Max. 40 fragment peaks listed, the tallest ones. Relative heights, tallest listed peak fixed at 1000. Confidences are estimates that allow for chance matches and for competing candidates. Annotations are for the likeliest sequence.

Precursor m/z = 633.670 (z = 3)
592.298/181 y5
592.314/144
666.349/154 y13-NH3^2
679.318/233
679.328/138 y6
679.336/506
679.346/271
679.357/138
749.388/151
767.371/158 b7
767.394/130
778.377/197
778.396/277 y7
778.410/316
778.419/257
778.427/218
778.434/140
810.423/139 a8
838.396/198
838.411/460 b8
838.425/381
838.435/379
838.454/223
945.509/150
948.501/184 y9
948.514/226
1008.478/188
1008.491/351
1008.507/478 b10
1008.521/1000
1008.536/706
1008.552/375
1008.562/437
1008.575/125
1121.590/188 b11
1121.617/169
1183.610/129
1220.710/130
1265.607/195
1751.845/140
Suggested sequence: RPEAPDTALGIVSTKDTQ
Match confidence: highly likely, 90%
Mods: none
Molecular formula: C80H135N23O30
Monoisotopic mass: 1897.9745 Da
Explained intensity: 22%
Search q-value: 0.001
Protein's organism: Homo sapiens
Residues the ladder does not order: R1-T7, T14-Q18

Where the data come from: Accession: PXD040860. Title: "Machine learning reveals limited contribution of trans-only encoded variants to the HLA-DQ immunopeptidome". Species sampled: Homo sapiens. The sample: run type: fraction series; strain: IHW09075; material: HLA-homozygous B lymphoblastoid cells; medium: RPMI with 15% fetal bovine serum and sodium pyruvate; extract: HLA-DQ-bound peptides (SPVL3 antibody affinity eluate); fraction: RP-HPLC fraction 19. No protease digestion was performed before the peptides were measured. Data acquired on TripleTOF 5600.